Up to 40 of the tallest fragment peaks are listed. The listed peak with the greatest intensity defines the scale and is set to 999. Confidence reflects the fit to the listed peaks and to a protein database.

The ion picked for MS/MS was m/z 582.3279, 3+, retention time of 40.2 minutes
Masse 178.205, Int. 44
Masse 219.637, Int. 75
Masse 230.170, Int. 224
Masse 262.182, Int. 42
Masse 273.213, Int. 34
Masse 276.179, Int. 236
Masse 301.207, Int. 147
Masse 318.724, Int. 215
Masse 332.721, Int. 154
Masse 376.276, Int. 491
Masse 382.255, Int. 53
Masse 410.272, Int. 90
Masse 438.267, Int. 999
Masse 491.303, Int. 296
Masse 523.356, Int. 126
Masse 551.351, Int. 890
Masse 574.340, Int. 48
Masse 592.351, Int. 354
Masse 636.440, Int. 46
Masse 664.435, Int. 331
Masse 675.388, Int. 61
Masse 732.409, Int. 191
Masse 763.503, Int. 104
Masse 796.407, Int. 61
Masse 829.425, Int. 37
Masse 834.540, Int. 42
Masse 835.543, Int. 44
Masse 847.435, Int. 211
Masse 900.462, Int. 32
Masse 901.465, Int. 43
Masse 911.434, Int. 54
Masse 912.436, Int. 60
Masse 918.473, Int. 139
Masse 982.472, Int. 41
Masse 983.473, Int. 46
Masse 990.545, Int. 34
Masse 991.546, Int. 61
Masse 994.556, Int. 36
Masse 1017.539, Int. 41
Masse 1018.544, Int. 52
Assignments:
  376.28 y1
  491.30 y2
  592.35 y3
  796.41 y5
  911.43 y6
  982.47 y7
  301.21 b1
  438.27 b2
  219.64 b2²⁺
  551.35 b3
  276.18 b3²⁺
  664.44 b4
  332.72 b4²⁺
  763.50 b5
  382.26 b5²⁺
  834.54 b6
  574.34 y3-H2O
  675.39 y4-CH4SO
  732.41 y5-CH4SO
  847.44 y6-CH4SO
  918.47 y7-CH4SO
  1017.54 y8-CH4SO
  273.21 a1
  410.27 a2
  523.36 a3
  636.44 a4
  230.17 tag ion
  835.54 b6 isotope
  912.44 y6 isotope
  983.47 y7 isotope
  1018.54 y8-CH4SO isotope
Suggested sequence: [TMT6plex]-AHLIVAN[Deamidated]GM[Oxidation]TDK[TMT6plex], probability 99%
Elemental formula: C70[13C]8H131N17[15N]2O23S
Precursor mass error: +1.4 ppm
Share of listed intensity explained: 91%
Bond coverage: 10 of 11
Species: Mus musculus
Observed mass: 1743.962 Da
Order taken from the database: G8-M9

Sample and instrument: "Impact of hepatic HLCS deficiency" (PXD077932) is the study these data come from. The sample originates from Mus musculus. Conditions of this sample: run type: fraction series; material: liver; genotype: Hlcs floxed; time: 24 h fasted; tmt mix: eGFP-injected control and iCre-injected Hlcs liver knockout; fraction: 4. Digestion: trypsin. The instrument was Orbitrap Fusion Lumos, and the fragmentation method was HCD.